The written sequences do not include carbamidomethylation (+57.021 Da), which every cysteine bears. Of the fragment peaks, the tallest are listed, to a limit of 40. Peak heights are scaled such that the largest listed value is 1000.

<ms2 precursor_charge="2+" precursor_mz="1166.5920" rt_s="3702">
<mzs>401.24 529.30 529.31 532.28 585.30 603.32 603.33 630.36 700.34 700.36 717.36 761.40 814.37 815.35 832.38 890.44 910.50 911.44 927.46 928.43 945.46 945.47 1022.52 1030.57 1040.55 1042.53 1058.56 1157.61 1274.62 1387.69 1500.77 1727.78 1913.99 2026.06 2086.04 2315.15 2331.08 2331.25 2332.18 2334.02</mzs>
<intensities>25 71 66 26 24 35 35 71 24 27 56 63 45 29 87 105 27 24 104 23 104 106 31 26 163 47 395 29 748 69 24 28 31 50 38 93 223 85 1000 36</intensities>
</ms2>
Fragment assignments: 401.24 int SSIL | 529.31 y(5) | 532.28 b(5) | 585.30 b(6)-H2O | 603.32 b(6) | 630.36 y(6) | 700.34 b(7)-NH3 | 717.36 b(7) | 761.40 y(7) | 814.37 b(8)-H2O | 815.35 b(8)-NH3 | 832.38 b(8) | 890.44 y(8) | 927.46 b(9)-H2O | 945.47 b(9) | 1040.55 b(10)-H2O | 1058.56 b(10) | 1274.62 y(11) | 1387.69 y(12) | 1500.77 y(13) | 1913.99 y(17) | 2332.18 precursor
Ranked matches:
#1 MSSILANDLIPTWEMTPSVAR (confidence 0.99)
Modifications: none
Precursor mass error: +3.9 ppm
Matched intensity: 77%
Backbone bonds with an ion: 11 of 20
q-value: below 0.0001
Species: Chryseobacterium nematophagum
Measured neutral mass: 2331.169 Da
Order not fixed by the main ion series: M1-I4, P11-W13, P17-R21

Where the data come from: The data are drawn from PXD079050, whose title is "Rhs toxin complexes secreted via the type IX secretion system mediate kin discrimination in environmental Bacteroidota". The sample analysed here came from Chryseobacterium nematophagum. Conditions of this sample: material: culture supernatant (secreted proteins); time: overnight culture; extract: TCA precipitation. For digestion, trypsin was used. Measured on timsTOF HT.